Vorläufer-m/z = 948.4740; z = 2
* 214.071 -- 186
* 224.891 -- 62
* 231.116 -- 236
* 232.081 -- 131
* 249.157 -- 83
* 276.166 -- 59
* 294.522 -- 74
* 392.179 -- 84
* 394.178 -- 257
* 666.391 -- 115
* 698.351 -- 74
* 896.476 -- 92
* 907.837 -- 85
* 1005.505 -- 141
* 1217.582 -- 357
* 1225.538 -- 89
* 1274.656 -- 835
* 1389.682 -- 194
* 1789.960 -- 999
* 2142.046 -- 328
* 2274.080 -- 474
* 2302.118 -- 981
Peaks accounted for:
mz,ion
231.116,b2
392.179,int(YID)
394.178,b3
1274.656,y13
1389.682,y14
Call: MVYIDPATGQETGSSVIK
Chance of being right: 0.90
Modifications: none
Backbone bonds with an ion: 4 of 17
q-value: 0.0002
Precursor neutral mass: 1894.933 Da
Order not shown by the fragments: M1-V2, P6-K18

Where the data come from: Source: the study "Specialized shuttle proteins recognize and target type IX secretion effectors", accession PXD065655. organism=Flavobacterium johnsoniae. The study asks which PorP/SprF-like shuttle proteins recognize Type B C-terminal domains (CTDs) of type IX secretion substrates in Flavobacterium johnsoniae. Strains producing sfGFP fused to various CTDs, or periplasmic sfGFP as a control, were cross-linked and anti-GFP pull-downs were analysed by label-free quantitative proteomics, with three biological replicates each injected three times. Protease: trypsin. What were the spectra measured on? Q Exactive Plus. The software merged each recognised isotope cluster into one peak at charge 1.